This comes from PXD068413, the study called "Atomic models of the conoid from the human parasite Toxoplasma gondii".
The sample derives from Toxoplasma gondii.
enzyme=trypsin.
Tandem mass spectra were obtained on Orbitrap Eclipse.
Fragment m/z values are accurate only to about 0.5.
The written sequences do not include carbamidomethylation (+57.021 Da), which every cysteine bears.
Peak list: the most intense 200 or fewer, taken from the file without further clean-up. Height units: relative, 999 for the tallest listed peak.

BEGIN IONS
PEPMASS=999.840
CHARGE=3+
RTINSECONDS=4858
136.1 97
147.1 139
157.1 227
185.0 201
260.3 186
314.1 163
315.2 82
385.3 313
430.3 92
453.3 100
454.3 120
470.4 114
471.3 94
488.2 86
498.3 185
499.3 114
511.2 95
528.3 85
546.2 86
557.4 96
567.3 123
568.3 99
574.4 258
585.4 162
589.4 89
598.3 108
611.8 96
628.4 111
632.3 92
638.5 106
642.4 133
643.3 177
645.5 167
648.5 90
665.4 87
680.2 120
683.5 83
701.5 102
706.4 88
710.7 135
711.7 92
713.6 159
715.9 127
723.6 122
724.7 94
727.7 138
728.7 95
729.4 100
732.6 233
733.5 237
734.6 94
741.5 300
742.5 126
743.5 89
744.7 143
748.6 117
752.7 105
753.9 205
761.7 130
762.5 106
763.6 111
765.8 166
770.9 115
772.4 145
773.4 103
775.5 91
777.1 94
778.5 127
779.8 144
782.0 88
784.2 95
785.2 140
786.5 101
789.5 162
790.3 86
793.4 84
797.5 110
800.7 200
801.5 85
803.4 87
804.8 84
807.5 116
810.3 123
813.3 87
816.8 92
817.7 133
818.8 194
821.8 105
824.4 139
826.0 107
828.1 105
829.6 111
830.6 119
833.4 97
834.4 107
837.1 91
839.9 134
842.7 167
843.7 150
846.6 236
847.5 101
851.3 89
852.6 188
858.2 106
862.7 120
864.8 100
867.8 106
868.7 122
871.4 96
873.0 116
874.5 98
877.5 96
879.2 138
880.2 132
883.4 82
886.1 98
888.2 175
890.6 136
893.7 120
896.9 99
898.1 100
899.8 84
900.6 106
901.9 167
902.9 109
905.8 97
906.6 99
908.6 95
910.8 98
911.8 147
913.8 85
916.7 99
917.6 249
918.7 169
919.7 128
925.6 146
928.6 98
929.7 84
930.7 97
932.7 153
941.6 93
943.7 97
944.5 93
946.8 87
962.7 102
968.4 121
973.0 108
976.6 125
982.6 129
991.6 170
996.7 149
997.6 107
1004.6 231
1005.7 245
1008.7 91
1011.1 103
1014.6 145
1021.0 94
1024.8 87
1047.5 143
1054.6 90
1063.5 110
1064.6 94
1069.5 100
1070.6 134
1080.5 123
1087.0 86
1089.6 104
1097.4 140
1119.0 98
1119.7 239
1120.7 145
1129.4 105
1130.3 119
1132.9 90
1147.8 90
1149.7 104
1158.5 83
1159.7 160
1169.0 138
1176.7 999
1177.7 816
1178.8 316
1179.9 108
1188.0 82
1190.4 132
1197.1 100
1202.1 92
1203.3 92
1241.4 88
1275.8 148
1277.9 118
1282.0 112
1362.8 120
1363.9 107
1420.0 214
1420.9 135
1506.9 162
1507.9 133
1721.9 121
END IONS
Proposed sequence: ALEALSGVTTAYVGSASGSVGDSANSASGAVLK (99%)
Monoisotopic mass: 2996.4938 Da; Backbone bonds with an ion: 22 of 32; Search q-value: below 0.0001; Protein match: non-specific serine/threonine protein kinase (TGME49_229630, S8F350); Location: 3814-3846; Organism: Toxoplasma gondii; Measured neutral mass: 2996.498 Da
Annotated peaks:
1176.7: y13
385.3: b4
741.5: b8
574.4: y6
917.6: y10
1119.7: y12
846.6: y9
732.6: y8
1004.6: y11
260.3: y2
498.3: b5
918.7: y10 M+1
645.5: y7
1506.9: y17
585.4: b6
789.5: y18 2+
1159.7: b12-H2O or y13-NH3
996.7: b11-H2O
1275.8: y14 or b29-H2O 2+
911.8: b20 2+
925.6: b10-H2O
1120.7: y12 M+1
1014.6: b11
710.7: y16 2+
642.4: b7
1507.9: y17 M+1
742.5: b8 M+1
1721.9: y20
1362.8: y15
470.4: y5-NH3 or a5
628.4: y7-NH3
1363.9: y15 M+1
900.6: y10-NH3
847.5: y9 M+1
136.1: immonium Y
943.7: b10
557.4: y6-NH3 or a6
430.3: y4